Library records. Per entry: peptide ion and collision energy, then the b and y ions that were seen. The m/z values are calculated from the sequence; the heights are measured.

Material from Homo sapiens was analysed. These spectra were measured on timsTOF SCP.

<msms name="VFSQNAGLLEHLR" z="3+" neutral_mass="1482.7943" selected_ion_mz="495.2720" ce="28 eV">
<masses>425.262 511.791 554.305 576.278 598.807 619.336 647.315 655.349 667.389 817.420 837.494 908.531 1022.574</masses>
<heights>782 877 509 999 829 302 773 367 811 254 726 660 669</heights>
<annotation>"y3" "y9²⁺" "y4" "b5" "b11²⁺" "y11²⁺" "b6" "b12²⁺" "y5" "b8" "y7" "y8" "y9"</annotation>
</msms>

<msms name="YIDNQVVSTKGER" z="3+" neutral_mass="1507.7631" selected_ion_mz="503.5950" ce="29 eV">
<masses>277.155 304.162 339.182 361.183 392.182 489.278 502.280 559.302 590.326 603.312 616.815 634.283 673.357 677.358 733.352 776.426 875.495</masses>
<heights>556 662 528 741 387 573 500 701 477 432 606 56 629 719 382 999 471</heights>
<annotation>"b2" "y2" "y6²⁺" "y3" "b3" "y4" "y9²⁺" "y10²⁺" "y5" "b11²⁺" "y11²⁺" "b5" "y12²⁺" "y6" "b6" "y7" "y8"</annotation>
</msms>

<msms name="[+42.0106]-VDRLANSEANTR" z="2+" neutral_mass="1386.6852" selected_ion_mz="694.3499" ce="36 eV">
<masses>461.247 677.321 711.378 927.453 975.485</masses>
<heights>999 693 204 908 919</heights>
<annotation>"y4" "y6" "b6" "b8" "y9"</annotation>
</msms>

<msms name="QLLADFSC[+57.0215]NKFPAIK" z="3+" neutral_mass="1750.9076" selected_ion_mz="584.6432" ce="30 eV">
<masses>331.234 355.234 428.287 532.781 575.355 606.316 663.829 699.348 755.890 775.398 1064.556</masses>
<heights>635 385 770 801 718 801 250 999 937 853 708</heights>
<annotation>"y3" "b3" "y4" "y9²⁺" "y5" "y10²⁺" "y11²⁺" "y12²⁺" "y13²⁺" "b7" "y9"</annotation>
</msms>

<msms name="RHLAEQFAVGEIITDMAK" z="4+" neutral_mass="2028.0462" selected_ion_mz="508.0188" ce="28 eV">
<masses>464.217 477.251 478.288 526.785 565.265 607.331 678.349 735.390 882.458 953.495 977.497</masses>
<heights>354 999 207 615 250 291 261 321 207 328 197</heights>
<annotation>"y4" "b8²⁺" "b4" "b9²⁺" "y5" "b5" "y6" "b6" "b7" "b8" "y9"</annotation>
</msms>

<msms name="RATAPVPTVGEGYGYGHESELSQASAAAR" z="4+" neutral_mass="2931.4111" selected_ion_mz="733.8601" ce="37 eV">
<masses>246.156 273.653 317.193 329.193 388.230 397.730 400.230 447.264 475.262 475.775 497.283 546.299 596.352 674.358 678.829 693.404 707.339 761.390 788.871 788.891 794.452 817.382 874.474 893.520 898.914 921.942 927.424 950.542 991.946 1003.517 1020.456 1029.979 1069.990 1086.521 1120.514 1136.606 1169.041 1219.591</masses>
<heights>91 225 154 68 77 184 215 116 176 150 138 190 999 172 85 56 194 104 104 149 78 82 61 104 115 87 156 44 56 12 103 344 167 76 70 102 29 83</heights>
<annotation>"y2" "y6²⁺" "y3" "b3" "y4" "b8²⁺" "b4" "b9²⁺" "y5" "b10²⁺" "b5" "y6" "b6" "y7" "y13²⁺" "b7" "y14²⁺" "y8" "y15²⁺" "b16²⁺" "b8" "y16²⁺" "y9" "b9" "y17²⁺" "b18²⁺" "y18²⁺" "b10" "y19²⁺" "y10" "y20²⁺" "b20²⁺" "y21²⁺" "b21²⁺" "y22²⁺" "b12" "y23²⁺" "y12"</annotation>
</msms>

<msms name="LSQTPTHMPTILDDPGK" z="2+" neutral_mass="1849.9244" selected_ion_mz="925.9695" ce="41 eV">
<masses>301.187 531.241 757.409 955.509 1435.725</masses>
<heights>999 773 906 453 649</heights>
<annotation>"y3" "y5" "y7" "y9" "b13"</annotation>
</msms>

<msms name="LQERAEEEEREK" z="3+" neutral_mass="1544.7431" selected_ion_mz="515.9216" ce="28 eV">
<masses>242.150 432.257 510.236 527.294 561.299 588.286 652.807 690.342 700.326 716.837 727.373 819.384 948.427 985.458 1019.464</masses>
<heights>400 558 609 279 311 218 990 195 506 999 242 102 167 381 205</heights>
<annotation>"b2" "y3" "y8²⁺" "b4" "y4" "y9²⁺" "y10²⁺" "y5" "b11²⁺" "y11²⁺" "b6" "y6" "y7" "b8" "y8"</annotation>
</msms>

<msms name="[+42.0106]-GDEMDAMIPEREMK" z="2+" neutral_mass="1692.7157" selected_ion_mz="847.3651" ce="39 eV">
<masses>344.109 475.149 590.176 661.213 789.392</masses>
<heights>196 187 485 234 999</heights>
<annotation>"b3" "b4" "b5" "b6" "y6"</annotation>
</msms>

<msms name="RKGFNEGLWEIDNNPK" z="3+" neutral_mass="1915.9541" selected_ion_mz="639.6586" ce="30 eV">
<masses>451.746 472.251 544.785 587.278 603.336 700.362 732.379 789.400 829.405 1015.484</masses>
<heights>779 333 666 426 586 593 659 320 999 473</heights>
<annotation>"b8²⁺" "y4" "b9²⁺" "y5" "b5" "y6" "b6" "b7" "y7" "y8"</annotation>
</msms>

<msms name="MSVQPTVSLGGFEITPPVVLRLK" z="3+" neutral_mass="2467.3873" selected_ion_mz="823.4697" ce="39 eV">
<masses>318.148 412.789 446.207 461.316 511.840 529.382 543.260 743.376 763.459 820.001 824.572 830.408 863.517 913.051 921.624 963.575 1012.101 1022.672 1057.535 1076.130 1264.799</masses>
<heights>779 559 440 548 533 430 195 108 400 230 364 927 512 999 359 584 451 246 261 666 282</heights>
<annotation>"b3" "y7²⁺" "b4" "y8²⁺" "y9²⁺" "y4" "b5" "b7" "y14²⁺" "y15²⁺" "y7" "b8" "y16²⁺" "y17²⁺" "y8" "y18²⁺" "y19²⁺" "y9" "b11" "y20²⁺" "y11"</annotation>
</msms>

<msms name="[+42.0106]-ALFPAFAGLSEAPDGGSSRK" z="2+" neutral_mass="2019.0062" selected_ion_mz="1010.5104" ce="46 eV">
<masses>303.214 374.207 471.260 542.297 591.321 689.366 706.348 760.403 803.401 874.438 1090.512 1260.618 1331.655</masses>
<heights>673 591 598 999 489 578 374 285 659 333 61 442 584</heights>
<annotation>"y2" "b3" "b4" "b5" "y6" "b6" "y7" "b7" "y8" "y9" "y11" "y13" "y14"</annotation>
</msms>